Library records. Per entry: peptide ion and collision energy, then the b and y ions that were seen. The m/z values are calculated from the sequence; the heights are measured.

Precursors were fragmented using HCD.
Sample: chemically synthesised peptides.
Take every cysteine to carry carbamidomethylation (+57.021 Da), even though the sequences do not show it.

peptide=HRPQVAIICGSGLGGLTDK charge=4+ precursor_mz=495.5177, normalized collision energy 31
[
• 147.113:17 y1
• 147.587:1 b2^2+
• 238.639:1 y4^2+
• 260.143:4 b4^2+
• 262.140:16 y2
• 267.150:1 y5^2+
• 294.167:8 b2
• 305.856:1 b8^3+
• 309.677:5 b5^2+
• 345.196:30 b6^2+
• 352.203:4 y7^2+
• 359.199:6 b9^3+
• 363.187:14 y3
• 401.738:82 b7^2+
• 407.217:3 b11^3+
• 426.224:1 b12^3+
• 452.740:1 y10^2+
• 458.280:40 b8^2+
• 463.919:1 b13^3+
• 476.271:5 y4
• 519.279:3 b4
• 533.293:54 y5
• 538.295:13 b9^2+
• 566.806:11 b10^2+
• 573.310:2 b17^3+
• 589.298:1 y12^2+
• 590.314:100 y6
• 610.322:7 b11^2+
• 618.347:3 b5
• 638.833:16 b12^2+
• 689.384:18 b6
• 695.375:1 b13^2+
• 703.398:13 y7
• 752.396:2 b15^2+
• 760.420:19 y8
• 802.468:33 b7
• 847.452:5 y9
• 859.462:1 b17^2+
• 904.473:9 y10
• 915.552:12 b8
• 1075.583:1 b9
• 1132.604:1 b10
]

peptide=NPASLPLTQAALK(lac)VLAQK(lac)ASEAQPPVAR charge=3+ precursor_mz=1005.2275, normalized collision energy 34
[
• 175.119:15 y1
• 212.103:8 b2
• 246.156:13 y2
• 283.140:7 b3
• 370.172:6 b4
• 442.277:7 y4
• 483.256:5 b5
• 539.330:100 y5
• 667.389:10 y6
• 689.390:6 b13^2+
• 693.393:3 b7
• 738.426:18 y7
• 867.468:7 y8
• 954.500:20 y9
• 993.536:4 b10
• 1025.537:30 y10
• 1064.573:5 b11
• 1177.658:11 b12
• 1225.654:15 y11
• 1353.712:9 y12
• 1424.749:13 y13
• 1537.833:7 y14
]

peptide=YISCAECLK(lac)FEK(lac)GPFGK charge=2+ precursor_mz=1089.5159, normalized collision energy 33
[
• 147.113:16 y1
• 204.134:28 y2
• 277.155:29 b2
• 351.203:8 y3
• 364.187:16 b3
• 448.255:49 y4
• 505.277:100 y5
• 705.393:63 y6
• 834.436:48 y7
• 981.504:89 y8
• 1181.620:58 y9
• 1294.704:27 y10
]

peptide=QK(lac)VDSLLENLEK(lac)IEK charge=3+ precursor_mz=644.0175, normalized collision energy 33
[
• 147.113:37 y1
• 276.155:30 y2
• 329.182:39 b2
• 389.239:32 y3
• 428.250:19 b3
• 543.277:19 b4
• 589.356:63 y4
• 630.309:36 b5
• 718.398:100 y5
• 743.393:70 b6
• 831.482:50 y6
• 856.477:19 b7
• 945.525:81 y7
• 985.520:9 b8
• 1074.568:57 y8
• 1187.652:7 y9
• 1341.690:9 b11
]

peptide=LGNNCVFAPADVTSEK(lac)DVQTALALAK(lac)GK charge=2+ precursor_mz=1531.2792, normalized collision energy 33
[
• 204.134:17 y2
• 399.199:53 b4
• 404.250:85 y3
• 475.287:100 y4
• 588.372:56 y5
• 659.409:88 y6
• 772.493:51 y7
• 843.530:56 y8
• 944.578:44 y9
• 1072.636:38 y10
• 1171.704:36 y11
• 1286.731:32 y12
• 1486.848:14 y13
]

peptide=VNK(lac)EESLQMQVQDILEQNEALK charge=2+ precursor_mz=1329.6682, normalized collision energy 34
[
• 147.113:45 y1
• 414.235:100 b3
• 574.320:30 y5
• 702.378:34 y6
• 831.421:83 y7
• 944.505:45 y8
• 1057.589:41 y9
]

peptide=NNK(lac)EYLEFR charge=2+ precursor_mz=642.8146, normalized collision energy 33
[
• 175.119:17 y1
• 229.093:15 b2
• 322.187:52 y2
• 429.209:26 b3
• 451.230:30 y3
• 528.772:3 y7^2+
• 558.252:3 b4
• 564.314:32 y4
• 727.377:85 y5
• 856.420:100 y6
• 1056.536:54 y7
• 1170.579:3 y8
]

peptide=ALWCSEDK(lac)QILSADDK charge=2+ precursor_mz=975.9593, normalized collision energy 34
[
• 147.113:19 y1
• 185.128:13 b2
• 262.140:46 y2
• 371.208:18 b3
• 377.167:31 y3
• 448.204:36 y4
• 535.236:100 y5
• 648.320:70 y6
• 761.404:36 y7
• 889.463:21 y8
• 1089.579:22 y9
• 1204.606:23 y10
• 1333.648:17 y11
• 1420.680:41 y12
]

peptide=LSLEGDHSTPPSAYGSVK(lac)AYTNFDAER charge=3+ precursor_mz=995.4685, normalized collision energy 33
[
• 175.119:25 y1
• 201.123:5 b2
• 304.162:4 y2
• 314.207:2 b3
• 375.199:31 y3
• 443.250:2 b4
• 490.226:13 y4
• 611.291:4 b12^2+
• 615.298:2 b6
• 637.294:12 y5
• 643.804:6 y10^2+
• 646.810:7 b13^2+
• 728.341:2 b14^2+
• 751.337:23 y6
• 752.357:9 b7
• 756.852:7 b15^2+
• 800.368:4 b16^2+
• 839.389:8 b8
• 852.385:50 y7
• 940.437:47 b9
• 985.479:2 b19^2+
• 1015.448:88 y8
• 1022.984:9 y18^2+
• 1037.490:2 b10
• 1086.485:100 y9
• 1221.575:5 b12
• 1286.601:76 y10
• 1292.612:15 b13
• 1385.670:10 y11
• 1455.675:9 b14
• 1472.702:7 y12
• 1512.697:6 b15
• 1529.723:12 y13
• 1599.729:5 b16
• 1692.786:2 y14
• 1698.797:5 b17
]

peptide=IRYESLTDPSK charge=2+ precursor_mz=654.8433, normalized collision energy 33
[
• 147.113:16 y1
• 234.145:14 y2
• 270.192:2 b2
• 325.169:1 b5^2+
• 331.198:68 y3
• 433.256:1 b3
• 446.225:3 y4
• 547.272:2 y5
• 562.298:5 b4
• 649.330:3 b5
• 747.388:1 y7
• 762.414:5 b6
• 863.462:3 b7
• 876.431:1 y8
• 978.489:100 b8
• 1039.494:3 y9
• 1075.542:1 b9
• 1162.574:5 b10
]

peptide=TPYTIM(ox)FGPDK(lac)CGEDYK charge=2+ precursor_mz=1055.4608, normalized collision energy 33
[
• 147.113:35 y1
• 199.108:55 b2
• 310.176:89 y2
• 362.171:100 b3
• 425.203:25 y3
• 463.219:79 b4
• 576.303:18 b5
• 611.267:48 y5
• 723.338:13 b6
• 1139.508:8 b10
• 1240.515:86 y10
]

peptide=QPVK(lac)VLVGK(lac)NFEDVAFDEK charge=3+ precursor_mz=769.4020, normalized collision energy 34
[
• 147.113:32 y1
• 226.119:7 b2
• 276.155:62 y2
• 325.187:34 b3
• 369.231:6 b6^2+
• 391.182:66 y3
• 525.303:22 b4
• 538.251:77 y4
• 607.272:9 y10^2+
• 609.288:100 y5
• 624.372:55 b5
• 677.890:5 b11^2+
• 708.356:64 y6
• 737.456:66 b6
• 823.383:98 y7
• 836.524:54 b7
• 893.545:41 b8
• 952.426:95 y8
• 1093.662:12 b9
• 1099.494:53 y9
• 1207.704:9 b10
• 1213.537:55 y10
• 1470.675:12 y12
• 1682.827:5 y14
]

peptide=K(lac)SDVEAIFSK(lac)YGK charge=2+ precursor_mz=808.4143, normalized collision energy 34
[
• 147.113:7 y1
• 204.134:18 y2
• 288.155:48 b2
• 367.198:42 y3
• 401.211:2 y6^2+
• 403.182:100 b3
• 502.251:12 b4
• 567.314:26 y4
• 631.293:6 b5
• 654.346:43 y5
• 664.840:5 y11^2+
• 702.330:10 b6
• 735.362:1 b12^2+
• 801.414:66 y6
• 815.415:4 b7
• 914.498:34 y7
• 962.483:2 b8
• 985.535:47 y8
• 1049.515:1 b9
• 1114.578:54 y9
• 1213.646:17 y10
• 1328.673:32 y11
• 1415.705:24 y12
]

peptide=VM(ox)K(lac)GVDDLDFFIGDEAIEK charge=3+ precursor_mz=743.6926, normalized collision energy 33
[
• 147.113:14 y1
• 247.111:5 b2
• 276.155:21 y2
• 389.239:11 y3
• 417.189:6 b7^2+
• 447.227:14 b3
• 460.277:15 y4
• 504.249:14 b4
• 511.264:4 y9^2+
• 589.319:14 y5
• 603.317:15 b5
• 704.346:11 y6
• 718.344:9 b6
• 734.855:3 b12^2+
• 761.368:100 y7
• 763.366:3 b13^2+
• 833.371:28 b7
• 874.452:62 y8
• 946.455:8 b8
• 1021.520:25 y9
• 1061.482:42 b9
• 1168.589:12 y10
• 1208.550:7 b10
]